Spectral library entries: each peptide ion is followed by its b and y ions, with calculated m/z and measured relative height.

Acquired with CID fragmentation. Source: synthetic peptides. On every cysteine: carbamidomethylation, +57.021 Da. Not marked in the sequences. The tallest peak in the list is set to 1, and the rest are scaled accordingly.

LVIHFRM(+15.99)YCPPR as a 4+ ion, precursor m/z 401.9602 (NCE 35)
175.119 (0.019) = y1
185.116 (0.142) = y3++
213.160 (0.063) = b2
232.155 (0.010) = b4++
256.162 (0.003) = b6+++
272.172 (0.031) = y2
305.174 (0.005) = b7+++
326.244 (0.001) = b3
359.529 (0.013) = b8+++
369.224 (0.196) = y3
381.513 (0.019) = y8+++
383.740 (0.034) = b6++
412.872 (0.014) = b9+++
420.181 (0.032) = y6++
427.199 (0.087) = y9+++
445.223 (0.004) = b10+++
457.257 (0.007) = b7++
463.303 (0.009) = b4
464.894 (1.000) = y10+++
477.574 (0.014) = b11+++
497.916 (0.438) = y11+++
498.231 (0.438) = y7++
529.255 (0.180) = y4
538.789 (0.028) = b8++
571.765 (0.086) = y8++
610.371 (0.003) = b5
618.804 (0.044) = b9++
640.295 (0.035) = y9++
692.318 (0.001) = y5
746.371 (0.007) = y11++
839.354 (0.001) = y6
913.508 (0.001) = b7
1076.571 (0.001) = b8

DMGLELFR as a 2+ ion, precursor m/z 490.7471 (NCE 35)
175.119 (0.031) = y1
247.075 (0.214) = b2
304.096 (0.191) = b3
322.187 (0.145) = y2
339.203 (0.005) = y5++
367.713 (0.010) = y6++
417.180 (0.345) = b4
433.234 (0.044) = y7++
435.271 (0.220) = y3
546.223 (0.137) = b5
564.314 (0.667) = y4
659.307 (0.098) = b6
677.398 (0.094) = y5
734.420 (1.000) = y6
806.375 (0.043) = b7

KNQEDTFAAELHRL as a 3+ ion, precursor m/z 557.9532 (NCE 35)
186.106 (0.001) = b3++
213.135 (0.036) = y3++
243.145 (0.104) = b2
269.677 (0.046) = y4++
288.203 (0.088) = y2
308.140 (0.004) = b5++
334.198 (0.037) = y5++
358.664 (0.049) = b6++
369.716 (0.146) = y6++
371.204 (0.074) = b3
405.235 (0.108) = y7++
425.262 (0.351) = y3
432.198 (0.032) = b7++
467.717 (0.096) = b8++
478.769 (0.120) = y8++
500.246 (0.128) = b4
503.235 (0.096) = b9++
529.293 (0.275) = y9++
538.346 (0.345) = y4
567.757 (0.048) = b10++
586.807 (0.040) = y10++
615.273 (0.078) = b5
624.299 (0.037) = b11++
651.328 (0.062) = y11++
667.389 (0.217) = y5
692.828 (0.068) = b12++
715.357 (0.194) = y12++
716.321 (0.167) = b6
738.426 (0.216) = y6
770.879 (1.000) = b13++
772.379 (0.563) = y13++
809.463 (0.089) = y7
863.389 (0.097) = b7
934.427 (0.098) = b8
956.531 (0.005) = y8
1005.464 (0.046) = b9
1057.579 (0.011) = y9
1134.506 (0.057) = b10
1172.606 (0.004) = y10
1247.590 (0.011) = b11
1301.648 (0.006) = y11

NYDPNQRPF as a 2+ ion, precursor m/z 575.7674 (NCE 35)
166.086 (0.003) = y1
263.139 (0.131) = y2
274.153 (0.001) = y4++
278.114 (0.470) = b2
331.174 (0.007) = y5++
379.701 (0.142) = y6++
393.140 (0.248) = b3
419.240 (0.105) = y3
437.214 (0.146) = y7++
444.702 (0.017) = b7++
490.193 (0.019) = b4
493.228 (0.077) = b8++
518.746 (0.152) = y8++
547.299 (0.052) = y4
604.236 (0.013) = b5
661.342 (0.025) = y5
732.295 (0.056) = b6
758.394 (0.872) = y6
873.421 (1.000) = y7
888.396 (0.151) = b7
985.449 (0.004) = b8
1036.485 (0.002) = y8

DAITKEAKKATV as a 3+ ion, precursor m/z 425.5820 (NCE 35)
187.071 (0.100) = b2
219.134 (0.008) = y2
265.153 (0.005) = b5++
273.684 (0.007) = y5++
290.171 (0.002) = y3
300.155 (0.061) = b3
309.203 (0.485) = y6++
329.674 (0.003) = b6++
365.193 (0.008) = b7++
373.724 (0.011) = y7++
401.203 (0.012) = b4
418.266 (0.016) = y4
429.240 (0.005) = b8++
437.771 (0.042) = y8++
488.295 (0.433) = y9++
493.287 (0.007) = b9++
529.298 (0.031) = b5
544.837 (1.000) = y10++
546.361 (0.086) = y5
579.330 (0.053) = b11++
580.356 (0.063) = y11++
617.398 (0.010) = y6
658.341 (0.102) = b6
729.378 (0.004) = b7
746.441 (0.016) = y7
857.473 (0.001) = b8
874.536 (0.001) = y8
985.568 (0.001) = b9

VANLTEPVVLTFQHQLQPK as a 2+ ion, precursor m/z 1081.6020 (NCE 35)
372.224 (0.009) = y3
398.240 (0.016) = b4
485.308 (0.019) = y4
499.287 (0.017) = b5
563.804 (0.004) = y9++
613.367 (0.034) = y5
620.346 (0.003) = y10++
628.330 (0.077) = b6
669.880 (0.003) = y11++
725.383 (0.008) = b7
750.426 (0.101) = y6
767.941 (0.177) = y13++
775.422 (0.002) = b14++
824.451 (0.028) = b8
839.452 (0.007) = b15++
878.484 (0.075) = y7
895.994 (0.018) = b16++
923.520 (0.066) = b9
960.023 (0.029) = b17++
996.549 (0.078) = y17++
1008.549 (0.017) = b18++
1025.553 (0.141) = y8
1036.604 (0.043) = b10
1126.600 (0.255) = y9
1137.651 (0.023) = b11
1239.684 (0.350) = y10
1284.720 (0.010) = b12
1338.753 (0.156) = y11
1412.778 (0.015) = b13
1437.821 (0.036) = y12
1534.874 (1.000) = y13
1549.837 (0.038) = b14
1663.917 (0.126) = y14
1677.896 (0.031) = b15
1764.964 (0.072) = y15
1790.980 (0.068) = b16
1919.039 (0.171) = b17

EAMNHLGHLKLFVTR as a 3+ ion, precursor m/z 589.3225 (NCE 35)
175.119 (0.025) = y1
188.121 (0.001) = y3++
201.087 (0.045) = b2
276.167 (0.031) = y2
292.118 (0.002) = b5++
318.197 (0.011) = y5++
332.127 (0.013) = b3
375.235 (0.142) = y3
377.171 (0.012) = b7++
382.245 (0.136) = y6++
438.787 (0.192) = y7++
446.170 (0.095) = b4
502.243 (0.105) = b9++
507.316 (0.206) = y8++
522.303 (0.918) = y4
566.290 (0.279) = b10++
592.369 (0.084) = y10++
622.832 (0.055) = b11++
635.388 (1.000) = y5
660.899 (0.611) = y11++
696.313 (0.121) = b6
696.366 (0.121) = b12++
717.920 (0.428) = y12++
745.900 (0.022) = b13++
753.335 (0.071) = b7
763.482 (0.365) = y6
783.440 (0.399) = y13++
796.424 (0.053) = b14++
818.959 (0.040) = y14++
876.567 (0.113) = y7
890.394 (0.065) = b8
1003.478 (0.061) = b9
1013.625 (0.010) = y8
1070.647 (0.020) = y9
1131.573 (0.003) = b10
1183.731 (0.004) = y10
1244.657 (0.001) = b11